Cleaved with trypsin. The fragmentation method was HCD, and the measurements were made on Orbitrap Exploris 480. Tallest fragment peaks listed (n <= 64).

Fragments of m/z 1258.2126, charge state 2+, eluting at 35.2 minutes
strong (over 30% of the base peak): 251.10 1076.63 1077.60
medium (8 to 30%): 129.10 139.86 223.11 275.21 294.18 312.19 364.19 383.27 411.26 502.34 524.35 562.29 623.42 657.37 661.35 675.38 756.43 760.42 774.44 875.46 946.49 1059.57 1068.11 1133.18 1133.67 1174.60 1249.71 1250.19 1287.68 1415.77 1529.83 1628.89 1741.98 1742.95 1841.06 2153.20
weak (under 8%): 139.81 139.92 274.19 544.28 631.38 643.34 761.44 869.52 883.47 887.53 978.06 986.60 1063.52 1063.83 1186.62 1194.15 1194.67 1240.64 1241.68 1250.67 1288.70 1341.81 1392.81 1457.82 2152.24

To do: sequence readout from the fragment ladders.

The precursor, m/z 1258.2126 with charge state 2+, has neutral mass 2514.411 Da.

Beginning at water plus a proton (19.018), read the y ions from the C-terminus:
y2 275.21: +256.19 = perhaps K + K
y4 502.34: +227.13 = maybe A + R, or L/I + N, or Q + V; order not shown
y5 631.38: +129.04 = E
y6 760.42: +129.04 = E
y7 875.46: +115.04 = D
y8 946.49: +71.03 = A
y9 1059.57: +113.08 = L/I
y10 1174.60: +115.03 = D
y11 1287.68: +113.08 = L/I
y12 1415.77: +128.09 = K
y13 1529.83: +114.06 = N
y14 1628.89: +99.06 = V
y15 1741.98: +113.09 = L/I
y16 1841.06: +99.08 = V
y(n) 2152.24: +311.18 = an unresolved gap
From the last y ion up to MH+: 363.18 = an unresolved gap

b series from the N-terminal end, starting value H+ (1.007):
b2 251.10: +250.09 = maybe C + F, or S + Y; order not shown
b3 364.19: +113.09 = L/I
b5 562.29: +198.10 = maybe P + T; order not shown
b6 675.38: +113.09 = L/I
b7 774.44: +99.06 = V
b8 887.53: +113.09 = L/I
b9 986.60: +99.07 = V
b(n) 1341.81: +355.21 = an unresolved gap

These singly charged ions give only part of the sequence: <gap 250.09>L<gap 198.10>LVLVNKLDLADEE<gap 227.13><gap 256.19>. Read L as L or I.

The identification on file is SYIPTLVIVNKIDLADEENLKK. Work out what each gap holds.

250.09: SY, 250.095 by calculation
198.10: PT, 198.100 by calculation
227.13: NL, 227.127 by calculation
256.19: KK, 256.190 by calculation
Calculated mass 2514.395 Da; observed 2514.411 Da.

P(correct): 99%
Matched peaks: 1076.63 = y19^2+ | 251.10 = b2 | 411.26 = int PTLV | 774.44 = b7 | 1059.57 = y9 | 1741.98 = y15 | 1529.83 = y13 | 760.42 = y6 | 1068.11 = y19-NH3^2+ | 1174.60 = y10 | 1628.89 = y14 | 1287.68 = y11 | 312.19 = int IPT | 524.35 = int PTLVI | 675.38 = b6 | 223.11 = a2 | 294.18 = int IPT-H2O | 657.37 = b6-H2O | 129.10 = y1-H2O | 875.46 = y7 | 756.43 = b7-H2O | 1415.77 = y12 | 275.21 = y2 | 1841.06 = y16 | 364.19 = b3 | 562.29 = b5 | 946.49 = y8 | 502.34 = y4 | 623.42 = int PTLVIV | 887.53 = b8 | 544.28 = b5-H2O | 2152.24 = y19 | 631.38 = y5 | 1341.81 = b12 | 986.60 = b9 | 869.52 = b8-H2O